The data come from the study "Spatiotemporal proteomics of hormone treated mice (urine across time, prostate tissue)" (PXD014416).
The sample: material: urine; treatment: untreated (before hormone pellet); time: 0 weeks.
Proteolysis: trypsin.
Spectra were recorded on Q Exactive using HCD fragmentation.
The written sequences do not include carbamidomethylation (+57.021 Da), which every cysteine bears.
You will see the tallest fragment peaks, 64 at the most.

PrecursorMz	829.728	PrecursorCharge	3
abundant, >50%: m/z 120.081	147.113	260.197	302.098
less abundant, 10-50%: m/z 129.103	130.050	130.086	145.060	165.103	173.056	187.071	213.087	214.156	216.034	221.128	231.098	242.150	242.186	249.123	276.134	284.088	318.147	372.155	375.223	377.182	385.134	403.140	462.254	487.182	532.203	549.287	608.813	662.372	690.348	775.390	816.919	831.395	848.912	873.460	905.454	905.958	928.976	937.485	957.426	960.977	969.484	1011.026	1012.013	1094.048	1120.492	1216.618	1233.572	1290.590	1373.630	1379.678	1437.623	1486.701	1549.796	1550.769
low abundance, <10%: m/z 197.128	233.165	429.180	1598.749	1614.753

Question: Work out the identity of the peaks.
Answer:
y1 147.113
y2 260.197
y3 375.223
y4 462.254
y5 549.287
y6 662.372
y11 1216.618
y11++ 608.813
y12 1379.678
y12++ 690.348
y14 1549.796
y14++ 775.390
y15++ 848.912
y16++ 905.454
y17++ 969.484
b2 173.056
b3 302.098
y1-H2O 129.103
y1-NH3 130.086
y2-H2O 242.186
y15-CH4SO++ 816.919
y16-CH4SO++ 873.460
y17-CH4SO++ 937.485
y17-NH3++ 960.977
b3-H2O 284.088
b4-H2O 385.134
b5-H2O 532.203
a2 145.060
internal GE 187.071
internal PD 213.087
internal QL-CO 214.156
internal TF-CO 221.128
internal ET 231.098
internal QL 242.150
internal TF 249.123
internal FQ 276.134
internal LM[+15.9949]G 318.147
internal TFQ 377.182
immonium F 120.081
y16++ isotope 905.958

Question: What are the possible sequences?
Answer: DGETFQLM[+15.9949]GLYGREPDLSSDIK (99%)

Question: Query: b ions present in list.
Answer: b2 and b3.

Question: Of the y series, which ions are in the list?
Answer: y1, y2, y3, y4, y5, y6, y11, y12, y14, y15, y16 and y17.

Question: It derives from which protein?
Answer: Major urinary protein 11 (Mup11, P04938), residues 129 to 150 (other genes whose proteins hold it: 16).